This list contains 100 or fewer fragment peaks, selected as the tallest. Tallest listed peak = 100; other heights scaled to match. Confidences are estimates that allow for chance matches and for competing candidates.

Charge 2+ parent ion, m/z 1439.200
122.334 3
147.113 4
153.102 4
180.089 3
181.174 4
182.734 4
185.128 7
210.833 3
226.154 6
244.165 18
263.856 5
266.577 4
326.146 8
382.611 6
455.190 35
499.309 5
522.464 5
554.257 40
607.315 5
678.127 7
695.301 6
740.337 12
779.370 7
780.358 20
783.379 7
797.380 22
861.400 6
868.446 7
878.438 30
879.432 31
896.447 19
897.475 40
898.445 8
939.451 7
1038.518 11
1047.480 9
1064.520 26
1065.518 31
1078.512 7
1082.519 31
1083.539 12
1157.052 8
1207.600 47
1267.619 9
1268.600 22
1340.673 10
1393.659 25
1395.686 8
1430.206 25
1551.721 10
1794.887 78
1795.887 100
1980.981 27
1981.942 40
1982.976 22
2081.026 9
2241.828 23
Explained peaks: y1 +K = 147.113, y2 +P = 244.165, y7 = 897.475, y15 = 1795.887, y15 2+ = 898.445, y16 +W = 1981.942, y17 +V = 2081.026, b2 +AL = 185.128, b8 = 797.380, b9 +V = 896.447, b10 +W = 1082.519, y2-H2O = 226.154, b8-H2O = 779.370, b8-NH3 = 780.358, b9-H2O = 878.438, b9-NH3 = 879.432, b10-H2O = 1064.520, a9 = 868.446, p-H2O 2+ = 1430.206, int(PNN) = 326.146, int(PNNE) = 455.190, int(PNNEV) = 554.257, int(PNNEVW) = 740.337, b10-H2O iso1 = 1065.518
Best hit: ALGTPNNEVWPEVESLQ[Deamidated]DYKNTFPK
Confidence: weak
Next best: ALGTPNNEVWPEVESLQDYKNTFPK isolated at M+1, very weak; ALGTPNNEVWPEVESLQDYKN[Deamidated]TFPK, very weak

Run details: This one is from Homo sapiens. The digestion used trypsin. Fragment ions were generated by HCD.